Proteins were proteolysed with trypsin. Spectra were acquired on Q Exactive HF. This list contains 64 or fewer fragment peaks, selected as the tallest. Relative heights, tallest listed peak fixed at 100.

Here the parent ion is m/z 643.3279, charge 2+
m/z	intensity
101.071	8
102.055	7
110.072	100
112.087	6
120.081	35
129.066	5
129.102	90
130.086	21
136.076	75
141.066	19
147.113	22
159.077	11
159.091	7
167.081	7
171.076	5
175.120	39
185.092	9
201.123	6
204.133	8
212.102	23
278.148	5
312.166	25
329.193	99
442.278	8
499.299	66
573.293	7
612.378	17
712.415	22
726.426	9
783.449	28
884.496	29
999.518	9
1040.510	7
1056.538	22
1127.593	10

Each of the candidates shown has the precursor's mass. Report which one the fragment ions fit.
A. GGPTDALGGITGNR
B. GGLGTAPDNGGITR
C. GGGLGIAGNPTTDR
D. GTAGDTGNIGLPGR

Answer D: GTAGDTGNIGLPGR. Series b and y, matched ions: 2 for A, 1 for B, 1 for C and 11 for D.

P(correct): 99%
Matched peaks: [(175.12, "y1"), (329.19, "y3"), (442.28, "y4"), (499.30, "y5"), (612.38, "y6"), (726.43, "y7"), (783.45, "y8"), (884.50, "y9"), (999.52, "y10"), (1056.54, "y11"), (159.08, "b2"), (312.17, "y3-NH3"), (141.07, "b2-H2O"), (212.10, "b3-H2O"), (101.07, "internal AG-CO"), (129.07, "internal AG"), (112.09, "R-NH3 immonium")]